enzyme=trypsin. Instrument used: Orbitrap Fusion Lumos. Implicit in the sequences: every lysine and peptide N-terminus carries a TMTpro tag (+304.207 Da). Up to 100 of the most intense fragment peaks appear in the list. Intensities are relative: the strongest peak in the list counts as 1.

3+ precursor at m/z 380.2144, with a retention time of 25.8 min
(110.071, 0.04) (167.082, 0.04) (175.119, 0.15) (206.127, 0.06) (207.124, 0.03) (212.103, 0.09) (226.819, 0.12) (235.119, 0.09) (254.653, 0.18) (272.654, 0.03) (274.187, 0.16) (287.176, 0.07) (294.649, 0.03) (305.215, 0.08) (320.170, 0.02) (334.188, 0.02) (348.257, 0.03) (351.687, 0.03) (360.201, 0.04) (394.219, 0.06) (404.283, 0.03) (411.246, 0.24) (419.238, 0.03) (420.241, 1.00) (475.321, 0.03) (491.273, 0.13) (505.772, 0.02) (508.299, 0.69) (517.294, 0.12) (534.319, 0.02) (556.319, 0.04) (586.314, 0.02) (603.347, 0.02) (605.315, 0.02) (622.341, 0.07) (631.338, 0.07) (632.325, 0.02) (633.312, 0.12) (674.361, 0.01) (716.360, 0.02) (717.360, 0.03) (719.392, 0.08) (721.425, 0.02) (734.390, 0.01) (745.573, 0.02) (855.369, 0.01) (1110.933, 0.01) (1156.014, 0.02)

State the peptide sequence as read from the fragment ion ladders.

The precursor, m/z 380.2144 with charge state 3+, has neutral mass 1137.621 Da.

Reading the y ions from the C-terminus, with water plus a proton (19.018) as the start:
y1 175.119: +156.101 = R
y2 274.187: +99.068 = V
y3 411.246: +137.059 = H
y4 508.299: +97.053 = P
y5 622.341: +114.042 = N
y6 719.392: +97.051 = P
Step from the final y ion to the whole peptide (MH+): 419.24 = D with the terminal +304.21

Stepping through the b ions from the N-terminus, beginning from a proton (1.007):
b1 420.241: +419.234 = D with the terminal +304.21
b2 517.294: +97.053 = P
b3 631.338: +114.044 = N

Sequence matched: DPNPHVR (theoretical mass 1137.622 Da).

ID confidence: 99%
Annotation:
Imm-H	110.071
y1+	175.119
y3++	206.127
int(PH-CO)	207.124
int(PN)	212.103
int(PH)	235.119
y4++	254.653
y2+	274.187
intact tag	305.215
int(PHV)	334.188
y6-NH3++	351.687
y6++	360.201
y3-NH3+	394.219
y3+	411.246
b1+	420.241
y4-NH3+	491.273
y4+	508.299
b2+	517.294
a3+	603.347
y5-NH3+	605.315
y5+	622.341
b3+	631.338
y6+	719.392